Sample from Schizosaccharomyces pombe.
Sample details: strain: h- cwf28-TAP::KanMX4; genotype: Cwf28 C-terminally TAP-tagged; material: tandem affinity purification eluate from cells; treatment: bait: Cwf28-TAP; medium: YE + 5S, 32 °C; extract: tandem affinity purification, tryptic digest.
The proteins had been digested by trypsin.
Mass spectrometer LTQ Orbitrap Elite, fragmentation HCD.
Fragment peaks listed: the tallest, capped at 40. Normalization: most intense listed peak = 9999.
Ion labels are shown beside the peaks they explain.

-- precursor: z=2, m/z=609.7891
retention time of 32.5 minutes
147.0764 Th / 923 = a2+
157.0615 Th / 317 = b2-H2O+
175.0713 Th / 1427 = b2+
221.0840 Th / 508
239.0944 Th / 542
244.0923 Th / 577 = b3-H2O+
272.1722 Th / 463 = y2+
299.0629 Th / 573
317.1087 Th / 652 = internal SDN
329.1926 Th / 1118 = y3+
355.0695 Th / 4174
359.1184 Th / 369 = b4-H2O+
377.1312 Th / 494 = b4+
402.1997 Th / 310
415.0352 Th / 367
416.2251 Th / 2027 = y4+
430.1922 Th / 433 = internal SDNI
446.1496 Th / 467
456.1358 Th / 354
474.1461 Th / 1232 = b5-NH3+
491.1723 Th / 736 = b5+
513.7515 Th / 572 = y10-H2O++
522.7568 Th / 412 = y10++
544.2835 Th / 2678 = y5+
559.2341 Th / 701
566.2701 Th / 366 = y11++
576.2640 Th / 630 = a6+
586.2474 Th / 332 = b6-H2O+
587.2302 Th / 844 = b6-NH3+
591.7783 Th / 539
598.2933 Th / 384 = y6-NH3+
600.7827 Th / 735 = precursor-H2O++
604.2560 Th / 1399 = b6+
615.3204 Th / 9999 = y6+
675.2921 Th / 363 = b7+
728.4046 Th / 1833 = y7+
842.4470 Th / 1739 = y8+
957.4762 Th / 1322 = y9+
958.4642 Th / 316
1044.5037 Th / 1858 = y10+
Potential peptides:
- SSSDNIAQSGPR | 0.99
Elemental formula: C47H79N17O21
Theoretical neutral mass: 1217.5636 Da
Backbone bonds with an ion: 10 of 11
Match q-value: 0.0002
Source protein: RNA polymerase II degradation factor 1 (def1, O43024)
Measured neutral mass: 1217.564 Da